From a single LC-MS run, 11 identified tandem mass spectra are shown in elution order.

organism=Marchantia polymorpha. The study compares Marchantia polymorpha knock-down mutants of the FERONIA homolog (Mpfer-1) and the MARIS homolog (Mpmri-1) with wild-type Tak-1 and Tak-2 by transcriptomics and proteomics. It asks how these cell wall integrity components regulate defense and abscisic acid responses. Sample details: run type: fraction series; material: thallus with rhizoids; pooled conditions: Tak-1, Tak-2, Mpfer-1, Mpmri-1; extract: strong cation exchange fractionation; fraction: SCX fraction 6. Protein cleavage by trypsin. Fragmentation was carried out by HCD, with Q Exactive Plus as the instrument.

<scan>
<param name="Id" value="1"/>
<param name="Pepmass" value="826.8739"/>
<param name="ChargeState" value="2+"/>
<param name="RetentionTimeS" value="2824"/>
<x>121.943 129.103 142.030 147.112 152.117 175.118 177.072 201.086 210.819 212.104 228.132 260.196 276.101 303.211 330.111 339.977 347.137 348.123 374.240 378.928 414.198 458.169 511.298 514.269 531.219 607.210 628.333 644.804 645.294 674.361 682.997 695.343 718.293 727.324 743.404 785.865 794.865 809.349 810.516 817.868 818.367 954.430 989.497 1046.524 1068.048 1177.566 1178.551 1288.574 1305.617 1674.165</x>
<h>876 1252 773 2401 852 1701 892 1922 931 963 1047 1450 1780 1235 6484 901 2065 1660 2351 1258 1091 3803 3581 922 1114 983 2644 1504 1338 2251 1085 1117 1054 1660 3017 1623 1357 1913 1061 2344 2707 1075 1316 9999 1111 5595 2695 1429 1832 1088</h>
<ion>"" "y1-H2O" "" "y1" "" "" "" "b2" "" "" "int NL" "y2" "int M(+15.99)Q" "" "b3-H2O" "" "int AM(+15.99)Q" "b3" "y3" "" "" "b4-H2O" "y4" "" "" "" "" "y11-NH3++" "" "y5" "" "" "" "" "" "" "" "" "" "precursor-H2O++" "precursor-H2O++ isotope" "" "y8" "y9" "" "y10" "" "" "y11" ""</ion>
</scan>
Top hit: EAM(+15.99)QMGSEVYHNLK
Posterior probability: 0.99
Not ruled out: none in contention
Organism: Marchantia polymorpha

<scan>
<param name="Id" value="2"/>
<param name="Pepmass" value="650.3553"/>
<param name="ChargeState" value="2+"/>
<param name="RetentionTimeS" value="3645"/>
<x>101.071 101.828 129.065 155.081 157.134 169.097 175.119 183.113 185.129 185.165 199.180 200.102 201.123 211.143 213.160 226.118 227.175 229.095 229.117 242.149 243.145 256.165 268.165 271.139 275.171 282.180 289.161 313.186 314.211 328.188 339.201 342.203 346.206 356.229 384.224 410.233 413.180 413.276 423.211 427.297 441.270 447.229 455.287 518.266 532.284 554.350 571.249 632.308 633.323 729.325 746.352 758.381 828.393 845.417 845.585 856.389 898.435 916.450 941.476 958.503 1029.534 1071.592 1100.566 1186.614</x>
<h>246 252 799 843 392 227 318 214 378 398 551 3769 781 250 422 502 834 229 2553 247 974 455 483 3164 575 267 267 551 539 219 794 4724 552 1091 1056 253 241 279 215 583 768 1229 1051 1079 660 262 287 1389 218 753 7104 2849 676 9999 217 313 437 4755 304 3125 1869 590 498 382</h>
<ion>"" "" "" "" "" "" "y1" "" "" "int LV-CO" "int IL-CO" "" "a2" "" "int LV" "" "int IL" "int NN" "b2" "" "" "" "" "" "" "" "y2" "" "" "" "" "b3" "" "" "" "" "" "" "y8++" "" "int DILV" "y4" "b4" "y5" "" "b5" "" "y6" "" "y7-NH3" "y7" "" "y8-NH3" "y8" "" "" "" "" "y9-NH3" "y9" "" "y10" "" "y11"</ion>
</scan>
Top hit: LDILVNNAGTNR
Posterior probability: 0.99
Not ruled out: none in contention
Organism: Marchantia polymorpha
Likely interfering peptide: GAAALASPEWAGAK/2 at m/z 650.34, with b2 129.065, b3 200.102, b4 271.139, y3 275.171, y4 346.206, b5 384.224, y5 532.284, y7 758.381, y9 916.450, y10 1029.534, y11 1100.566

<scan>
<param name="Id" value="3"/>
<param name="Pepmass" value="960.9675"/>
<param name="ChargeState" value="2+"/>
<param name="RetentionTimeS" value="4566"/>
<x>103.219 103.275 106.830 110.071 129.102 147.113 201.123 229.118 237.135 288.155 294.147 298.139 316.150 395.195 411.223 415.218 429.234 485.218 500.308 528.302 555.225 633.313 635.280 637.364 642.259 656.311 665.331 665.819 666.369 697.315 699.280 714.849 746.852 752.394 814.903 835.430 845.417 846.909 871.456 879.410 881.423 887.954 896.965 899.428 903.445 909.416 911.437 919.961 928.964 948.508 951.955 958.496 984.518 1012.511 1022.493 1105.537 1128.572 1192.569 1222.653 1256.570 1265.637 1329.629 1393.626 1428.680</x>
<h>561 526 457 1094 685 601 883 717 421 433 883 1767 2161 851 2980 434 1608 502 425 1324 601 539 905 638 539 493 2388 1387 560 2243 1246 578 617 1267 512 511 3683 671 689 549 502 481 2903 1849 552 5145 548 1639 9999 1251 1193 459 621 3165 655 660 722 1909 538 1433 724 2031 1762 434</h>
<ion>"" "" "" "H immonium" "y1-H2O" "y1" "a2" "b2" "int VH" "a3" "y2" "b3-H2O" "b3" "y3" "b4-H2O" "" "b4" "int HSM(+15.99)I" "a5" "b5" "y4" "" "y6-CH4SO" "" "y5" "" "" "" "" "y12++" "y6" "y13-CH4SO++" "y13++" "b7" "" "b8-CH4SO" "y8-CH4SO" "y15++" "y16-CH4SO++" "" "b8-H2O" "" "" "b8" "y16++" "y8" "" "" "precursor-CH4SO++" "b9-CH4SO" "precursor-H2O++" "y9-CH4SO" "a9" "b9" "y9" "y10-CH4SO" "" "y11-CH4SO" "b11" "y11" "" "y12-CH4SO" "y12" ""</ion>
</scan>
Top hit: DLSLVHSM(+15.99)IPLGSC(+57.02)TM(+15.99)K
Posterior probability: 0.99
Not ruled out: none in contention
Organism: Marchantia polymorpha

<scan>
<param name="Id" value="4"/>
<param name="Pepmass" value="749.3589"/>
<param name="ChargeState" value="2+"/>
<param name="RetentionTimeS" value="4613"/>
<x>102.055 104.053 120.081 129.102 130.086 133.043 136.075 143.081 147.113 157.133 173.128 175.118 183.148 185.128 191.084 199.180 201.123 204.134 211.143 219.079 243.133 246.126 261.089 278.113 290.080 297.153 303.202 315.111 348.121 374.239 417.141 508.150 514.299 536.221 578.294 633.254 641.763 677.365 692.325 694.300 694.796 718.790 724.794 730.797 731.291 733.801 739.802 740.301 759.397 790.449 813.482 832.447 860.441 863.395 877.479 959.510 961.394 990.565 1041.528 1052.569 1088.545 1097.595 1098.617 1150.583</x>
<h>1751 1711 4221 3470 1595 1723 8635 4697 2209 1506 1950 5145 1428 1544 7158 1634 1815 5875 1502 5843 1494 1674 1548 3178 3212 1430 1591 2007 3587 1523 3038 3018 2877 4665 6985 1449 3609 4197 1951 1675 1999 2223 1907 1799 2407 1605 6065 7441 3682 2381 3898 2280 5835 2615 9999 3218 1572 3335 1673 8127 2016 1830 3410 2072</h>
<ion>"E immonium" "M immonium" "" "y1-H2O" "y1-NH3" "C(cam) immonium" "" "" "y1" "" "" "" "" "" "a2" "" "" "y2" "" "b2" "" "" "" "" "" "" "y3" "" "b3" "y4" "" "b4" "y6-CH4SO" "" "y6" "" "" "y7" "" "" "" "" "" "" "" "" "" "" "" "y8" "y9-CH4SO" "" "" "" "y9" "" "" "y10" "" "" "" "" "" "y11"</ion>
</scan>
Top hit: SMEC(+57.02)ISLVGM(+15.99)AVGK
Posterior probability: 0.99
Not ruled out: none in contention
Organism: Marchantia polymorpha

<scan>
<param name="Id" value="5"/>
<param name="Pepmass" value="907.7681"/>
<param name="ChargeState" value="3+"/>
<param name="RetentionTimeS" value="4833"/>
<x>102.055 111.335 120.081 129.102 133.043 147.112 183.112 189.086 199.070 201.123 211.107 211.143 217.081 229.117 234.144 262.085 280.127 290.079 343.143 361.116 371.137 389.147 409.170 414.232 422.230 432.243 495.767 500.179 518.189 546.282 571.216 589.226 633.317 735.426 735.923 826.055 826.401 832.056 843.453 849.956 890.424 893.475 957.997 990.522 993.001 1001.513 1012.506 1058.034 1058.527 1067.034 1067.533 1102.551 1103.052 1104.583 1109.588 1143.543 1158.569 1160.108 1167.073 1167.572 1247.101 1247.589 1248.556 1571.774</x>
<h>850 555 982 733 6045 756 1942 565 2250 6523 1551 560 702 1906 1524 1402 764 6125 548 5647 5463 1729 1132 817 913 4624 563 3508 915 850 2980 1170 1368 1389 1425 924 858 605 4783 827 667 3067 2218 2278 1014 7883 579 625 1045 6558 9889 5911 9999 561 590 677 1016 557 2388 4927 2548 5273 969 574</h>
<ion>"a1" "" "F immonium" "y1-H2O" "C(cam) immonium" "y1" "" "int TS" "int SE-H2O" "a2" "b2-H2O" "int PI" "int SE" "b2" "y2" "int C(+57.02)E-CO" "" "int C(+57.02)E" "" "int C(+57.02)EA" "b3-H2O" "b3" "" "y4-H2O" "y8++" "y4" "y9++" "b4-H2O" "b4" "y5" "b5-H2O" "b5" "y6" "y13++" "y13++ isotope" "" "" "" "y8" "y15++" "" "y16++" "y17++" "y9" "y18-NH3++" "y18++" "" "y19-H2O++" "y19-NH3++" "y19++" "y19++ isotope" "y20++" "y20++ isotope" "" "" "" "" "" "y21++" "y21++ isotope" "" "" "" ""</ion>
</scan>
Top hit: EVC(+57.02)EAMSESNDRPIIFPLSNPTSK
Posterior probability: 0.99
Not ruled out: none in contention

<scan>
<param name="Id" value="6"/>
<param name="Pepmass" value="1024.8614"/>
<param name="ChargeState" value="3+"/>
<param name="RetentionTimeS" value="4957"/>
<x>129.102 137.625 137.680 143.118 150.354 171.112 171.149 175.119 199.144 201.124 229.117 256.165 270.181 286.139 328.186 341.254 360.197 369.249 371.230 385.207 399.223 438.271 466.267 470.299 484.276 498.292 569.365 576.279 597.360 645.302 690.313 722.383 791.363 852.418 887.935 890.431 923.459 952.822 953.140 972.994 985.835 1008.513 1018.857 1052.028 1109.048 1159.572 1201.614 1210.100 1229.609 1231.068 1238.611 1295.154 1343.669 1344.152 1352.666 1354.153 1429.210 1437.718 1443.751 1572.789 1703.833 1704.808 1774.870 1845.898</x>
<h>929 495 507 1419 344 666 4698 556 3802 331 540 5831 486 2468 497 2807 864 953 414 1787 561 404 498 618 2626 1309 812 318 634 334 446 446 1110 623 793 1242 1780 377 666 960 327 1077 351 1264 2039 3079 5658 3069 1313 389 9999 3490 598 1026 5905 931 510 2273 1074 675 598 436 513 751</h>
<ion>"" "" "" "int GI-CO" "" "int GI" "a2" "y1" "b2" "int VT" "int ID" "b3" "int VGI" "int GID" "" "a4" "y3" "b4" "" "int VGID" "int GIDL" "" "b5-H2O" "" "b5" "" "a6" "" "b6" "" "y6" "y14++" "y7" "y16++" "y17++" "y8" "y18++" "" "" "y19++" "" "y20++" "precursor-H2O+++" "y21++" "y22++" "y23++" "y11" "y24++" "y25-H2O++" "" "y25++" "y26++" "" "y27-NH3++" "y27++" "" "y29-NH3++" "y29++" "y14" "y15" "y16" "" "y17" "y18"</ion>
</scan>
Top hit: VVGIDLGTTNSAVAAMEGGKPTIVTNSEGQR
Posterior probability: 0.99
Not ruled out: none in contention
Organism: Marchantia polymorpha

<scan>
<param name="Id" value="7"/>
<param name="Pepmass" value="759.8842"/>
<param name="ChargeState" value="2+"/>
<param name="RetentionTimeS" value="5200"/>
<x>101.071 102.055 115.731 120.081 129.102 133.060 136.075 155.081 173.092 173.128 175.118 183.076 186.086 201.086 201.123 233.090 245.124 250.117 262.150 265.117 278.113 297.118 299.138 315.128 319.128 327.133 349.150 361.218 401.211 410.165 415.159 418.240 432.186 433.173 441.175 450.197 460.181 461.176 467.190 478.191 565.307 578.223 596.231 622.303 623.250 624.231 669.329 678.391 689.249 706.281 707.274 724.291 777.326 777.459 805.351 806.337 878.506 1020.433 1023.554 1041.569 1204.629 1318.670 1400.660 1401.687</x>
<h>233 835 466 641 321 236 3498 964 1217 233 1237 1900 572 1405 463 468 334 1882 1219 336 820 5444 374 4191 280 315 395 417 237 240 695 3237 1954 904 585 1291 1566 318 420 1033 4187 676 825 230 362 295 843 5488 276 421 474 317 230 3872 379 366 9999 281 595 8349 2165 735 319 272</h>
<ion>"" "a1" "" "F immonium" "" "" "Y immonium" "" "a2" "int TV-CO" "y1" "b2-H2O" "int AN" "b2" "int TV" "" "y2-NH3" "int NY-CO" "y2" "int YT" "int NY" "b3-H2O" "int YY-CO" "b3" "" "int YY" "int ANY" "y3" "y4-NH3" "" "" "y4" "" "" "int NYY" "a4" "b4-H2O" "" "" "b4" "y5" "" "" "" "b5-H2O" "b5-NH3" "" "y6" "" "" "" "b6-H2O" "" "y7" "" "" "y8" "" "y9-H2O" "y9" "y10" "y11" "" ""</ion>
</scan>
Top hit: EANYYTVLFGVSR
Posterior probability: 0.99
Not ruled out: none in contention

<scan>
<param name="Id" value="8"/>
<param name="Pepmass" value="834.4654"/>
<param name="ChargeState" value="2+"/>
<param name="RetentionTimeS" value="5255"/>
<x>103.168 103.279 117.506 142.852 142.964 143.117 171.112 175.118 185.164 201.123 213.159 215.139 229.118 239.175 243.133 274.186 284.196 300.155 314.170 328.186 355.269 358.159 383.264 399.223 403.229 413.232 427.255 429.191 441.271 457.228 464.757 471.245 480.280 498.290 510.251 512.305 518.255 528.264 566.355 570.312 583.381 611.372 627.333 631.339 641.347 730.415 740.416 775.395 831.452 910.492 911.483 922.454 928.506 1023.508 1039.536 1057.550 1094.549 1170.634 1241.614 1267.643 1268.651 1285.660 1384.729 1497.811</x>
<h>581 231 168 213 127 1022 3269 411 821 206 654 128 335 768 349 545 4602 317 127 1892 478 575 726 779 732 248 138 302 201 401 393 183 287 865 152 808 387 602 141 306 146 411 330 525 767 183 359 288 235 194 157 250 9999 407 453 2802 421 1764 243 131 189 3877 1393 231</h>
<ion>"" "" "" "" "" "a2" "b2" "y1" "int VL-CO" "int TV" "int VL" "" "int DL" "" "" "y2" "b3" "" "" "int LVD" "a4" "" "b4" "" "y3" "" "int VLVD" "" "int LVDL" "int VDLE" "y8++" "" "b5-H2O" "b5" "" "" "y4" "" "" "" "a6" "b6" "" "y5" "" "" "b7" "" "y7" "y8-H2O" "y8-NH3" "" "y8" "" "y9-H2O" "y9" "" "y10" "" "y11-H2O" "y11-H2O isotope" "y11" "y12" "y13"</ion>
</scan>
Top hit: AVLVDLEPTVIDEVR
Posterior probability: 0.99
Not ruled out: none in contention
Organism: Marchantia polymorpha
Likely interfering peptide: LEDAFATFGEVVESR/2 at m/z 835.41, with b2 243.133, b3 358.159, y7 775.395, y8 922.454, y9 1023.508, y10 1094.549, y11 1241.614

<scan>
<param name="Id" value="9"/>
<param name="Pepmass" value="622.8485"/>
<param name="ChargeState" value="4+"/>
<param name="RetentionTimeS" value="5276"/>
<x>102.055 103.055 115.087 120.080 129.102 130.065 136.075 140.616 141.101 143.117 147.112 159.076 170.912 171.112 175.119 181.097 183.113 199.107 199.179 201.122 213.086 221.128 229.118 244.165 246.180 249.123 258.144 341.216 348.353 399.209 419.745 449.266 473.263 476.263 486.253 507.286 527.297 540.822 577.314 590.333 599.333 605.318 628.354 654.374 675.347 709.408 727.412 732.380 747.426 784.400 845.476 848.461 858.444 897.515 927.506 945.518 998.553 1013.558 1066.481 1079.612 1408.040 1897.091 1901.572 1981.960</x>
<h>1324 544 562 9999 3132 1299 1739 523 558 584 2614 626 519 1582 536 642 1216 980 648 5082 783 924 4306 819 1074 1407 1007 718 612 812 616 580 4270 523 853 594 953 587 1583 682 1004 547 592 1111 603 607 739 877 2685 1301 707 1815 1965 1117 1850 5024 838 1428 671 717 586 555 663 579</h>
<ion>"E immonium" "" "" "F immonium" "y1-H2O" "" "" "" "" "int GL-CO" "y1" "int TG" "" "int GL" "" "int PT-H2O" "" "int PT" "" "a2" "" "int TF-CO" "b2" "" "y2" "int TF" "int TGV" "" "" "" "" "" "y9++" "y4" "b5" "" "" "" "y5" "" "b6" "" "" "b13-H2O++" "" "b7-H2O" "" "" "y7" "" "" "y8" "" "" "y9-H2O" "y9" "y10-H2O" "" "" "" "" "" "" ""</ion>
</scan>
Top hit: VETGVIKPGMLVTFAPTGLTTEVK
Posterior probability: 0.90
Not ruled out: none in contention
Organism: Marchantia polymorpha

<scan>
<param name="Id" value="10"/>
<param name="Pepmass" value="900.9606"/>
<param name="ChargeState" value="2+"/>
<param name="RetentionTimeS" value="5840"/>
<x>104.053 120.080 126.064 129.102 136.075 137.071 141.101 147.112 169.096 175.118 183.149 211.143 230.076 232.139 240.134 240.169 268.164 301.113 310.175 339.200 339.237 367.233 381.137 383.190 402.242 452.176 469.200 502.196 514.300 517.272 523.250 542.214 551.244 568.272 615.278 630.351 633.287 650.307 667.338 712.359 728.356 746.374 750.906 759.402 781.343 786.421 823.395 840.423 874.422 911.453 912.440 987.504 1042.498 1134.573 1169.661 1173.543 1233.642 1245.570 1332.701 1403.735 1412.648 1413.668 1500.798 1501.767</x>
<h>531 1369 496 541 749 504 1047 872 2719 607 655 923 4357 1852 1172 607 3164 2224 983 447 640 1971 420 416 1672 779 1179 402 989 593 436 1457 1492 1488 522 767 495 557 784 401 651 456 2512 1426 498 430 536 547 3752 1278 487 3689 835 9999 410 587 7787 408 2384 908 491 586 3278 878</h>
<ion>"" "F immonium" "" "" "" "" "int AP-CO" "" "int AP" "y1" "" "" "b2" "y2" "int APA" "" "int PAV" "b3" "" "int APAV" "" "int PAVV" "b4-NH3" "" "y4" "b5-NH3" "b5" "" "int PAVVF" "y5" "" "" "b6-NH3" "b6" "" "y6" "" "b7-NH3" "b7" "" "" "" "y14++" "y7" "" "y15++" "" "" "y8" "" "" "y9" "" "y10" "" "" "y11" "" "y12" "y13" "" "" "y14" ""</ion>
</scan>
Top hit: DNAPAVVFIDELDAVGR
Posterior probability: 0.99
Not ruled out: none in contention
Organism: Marchantia polymorpha
Likely interfering peptide: EGTTMLLPSNAGDPAAMMAQAMSIYK/3 at m/z 900.42, with y1 147.112, y2 310.175, b6 633.287, b7 746.374, y7 840.423, y9 1042.498, y10 1173.543

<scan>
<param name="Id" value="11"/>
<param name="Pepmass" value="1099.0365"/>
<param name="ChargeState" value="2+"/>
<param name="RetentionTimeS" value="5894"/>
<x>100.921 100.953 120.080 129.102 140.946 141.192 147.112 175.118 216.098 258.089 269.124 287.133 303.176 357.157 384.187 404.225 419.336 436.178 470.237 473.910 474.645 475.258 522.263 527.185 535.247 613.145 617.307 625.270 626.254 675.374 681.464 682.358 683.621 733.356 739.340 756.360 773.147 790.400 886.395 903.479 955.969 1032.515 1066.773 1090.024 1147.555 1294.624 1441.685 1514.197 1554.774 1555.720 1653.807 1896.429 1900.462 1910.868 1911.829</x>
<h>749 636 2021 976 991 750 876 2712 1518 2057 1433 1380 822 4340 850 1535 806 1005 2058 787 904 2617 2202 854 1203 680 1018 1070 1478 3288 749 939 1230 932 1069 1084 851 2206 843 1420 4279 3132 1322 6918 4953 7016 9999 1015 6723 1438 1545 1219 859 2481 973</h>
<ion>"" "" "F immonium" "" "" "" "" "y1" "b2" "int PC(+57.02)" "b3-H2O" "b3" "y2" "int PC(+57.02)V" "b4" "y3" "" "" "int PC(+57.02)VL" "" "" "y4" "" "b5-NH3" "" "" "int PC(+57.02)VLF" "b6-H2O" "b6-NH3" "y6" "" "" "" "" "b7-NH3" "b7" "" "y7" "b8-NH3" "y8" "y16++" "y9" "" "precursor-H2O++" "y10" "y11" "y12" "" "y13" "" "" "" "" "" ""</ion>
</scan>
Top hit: QSAPC(+57.02)VLFFDELDSIATQR
Posterior probability: 0.99
Not ruled out: none in contention